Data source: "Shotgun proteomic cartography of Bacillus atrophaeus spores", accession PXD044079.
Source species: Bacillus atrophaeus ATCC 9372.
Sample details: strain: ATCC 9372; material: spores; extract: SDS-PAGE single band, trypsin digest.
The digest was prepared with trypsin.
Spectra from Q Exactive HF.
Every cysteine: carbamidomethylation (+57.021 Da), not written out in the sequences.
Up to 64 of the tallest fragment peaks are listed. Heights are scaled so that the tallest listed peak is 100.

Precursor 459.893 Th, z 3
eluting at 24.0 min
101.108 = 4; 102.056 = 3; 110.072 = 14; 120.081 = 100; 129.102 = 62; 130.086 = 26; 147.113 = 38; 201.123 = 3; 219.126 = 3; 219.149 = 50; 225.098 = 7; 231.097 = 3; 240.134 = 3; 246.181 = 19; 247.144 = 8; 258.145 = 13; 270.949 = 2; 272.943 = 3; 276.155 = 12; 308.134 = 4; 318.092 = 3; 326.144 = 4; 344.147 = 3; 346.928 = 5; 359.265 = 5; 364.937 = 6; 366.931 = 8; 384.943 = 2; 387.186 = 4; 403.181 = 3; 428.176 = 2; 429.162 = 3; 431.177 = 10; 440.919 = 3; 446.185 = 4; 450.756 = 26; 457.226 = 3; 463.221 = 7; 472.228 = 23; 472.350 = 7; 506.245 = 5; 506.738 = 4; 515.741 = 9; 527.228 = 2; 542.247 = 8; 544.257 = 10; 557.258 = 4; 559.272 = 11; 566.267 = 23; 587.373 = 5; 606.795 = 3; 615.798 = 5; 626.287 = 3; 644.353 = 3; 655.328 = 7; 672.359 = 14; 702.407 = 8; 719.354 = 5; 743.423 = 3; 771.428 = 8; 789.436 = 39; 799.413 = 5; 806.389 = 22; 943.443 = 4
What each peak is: 147.11 is y1 +K | 276.16 is y2 +E | 506.25 is y4 +TE | 719.35 is y6 +NV | 806.39 is y7 +S | 943.44 is y8 +H | 472.23 is y8^2 | 515.74 is y9^2 +S | 566.27 is y10^2 +T | 615.80 is y11^2 +V | 247.14 is b2 +FV | 387.19 is b7^2 | 129.10 is y1-H2O | 130.09 is y1-NH3 | 258.15 is y2-H2O | 463.22 is y8-H2O^2 | 506.74 is y9-H2O^2 | 557.26 is y10-H2O^2 | 606.80 is y11-H2O^2 | 219.15 is a2 | 201.12 is int. VT | 225.10 is int. SH | 231.10 is int. TE | 308.13 is int. TSH-H2O | 326.14 is int. TSH | 101.11 is imm(K) | 102.06 is imm(E) | 110.07 is imm(H) | 120.08 is imm(F)
Hits: {"FVTSHSNVTEEK": 0.99}
Modifications: none; Elemental formula: C59H92N16O22; Calculated mass: 1376.6572 Da; Matched intensity: 65%; Backbone bonds with an ion: 10 of 11; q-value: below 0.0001; Protein: TepA (BATR1942_06200, A0ABM5LWH2); Organism: Bacillus atrophaeus; Measured neutral mass: 1376.657 Da; Order taken from the database: T9-E10
Apparently also in the isolation window: KSDDIIVK, charge 2, m/z 459.27; its peaks: 246.18 is y2 | 359.27 is y3 | 446.19 is b4 | 472.35 is y4 | 559.27 is b5 | 587.37 is y5 | 672.36 is b6 | 702.41 is y6 | 771.43 is b7 | 789.44 is y7